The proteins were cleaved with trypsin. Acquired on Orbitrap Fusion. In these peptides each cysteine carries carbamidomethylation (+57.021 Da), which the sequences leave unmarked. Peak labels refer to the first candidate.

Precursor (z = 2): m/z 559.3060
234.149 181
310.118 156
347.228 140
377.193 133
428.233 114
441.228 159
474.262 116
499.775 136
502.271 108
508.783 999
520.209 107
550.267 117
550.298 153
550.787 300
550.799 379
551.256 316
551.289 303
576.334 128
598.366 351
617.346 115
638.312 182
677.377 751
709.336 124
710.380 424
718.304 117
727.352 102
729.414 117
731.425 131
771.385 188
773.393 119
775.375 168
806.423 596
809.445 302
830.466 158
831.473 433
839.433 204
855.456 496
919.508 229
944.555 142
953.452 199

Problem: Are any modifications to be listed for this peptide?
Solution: No, none.

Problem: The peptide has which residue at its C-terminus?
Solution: K, lysine.

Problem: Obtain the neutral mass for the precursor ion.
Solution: The m/z less the proton mass (1.00728), all multiplied by 2, is 1116.597 Da.

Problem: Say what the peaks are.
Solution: 347.23 (y3 +ISK), 576.33 (y6 +SAA), 677.38 (y7 +T), 806.42 (y8 +E), 919.51 (y9 +L), 508.78 (y10++ +P), 441.23 (b4), 771.39 (b8), 499.78 (y10-H2O++), 550.30 (precursor-H2O++), 550.80 (precursor-NH3++)

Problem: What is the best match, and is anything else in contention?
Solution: TPLETSAAISK [secure, 99%]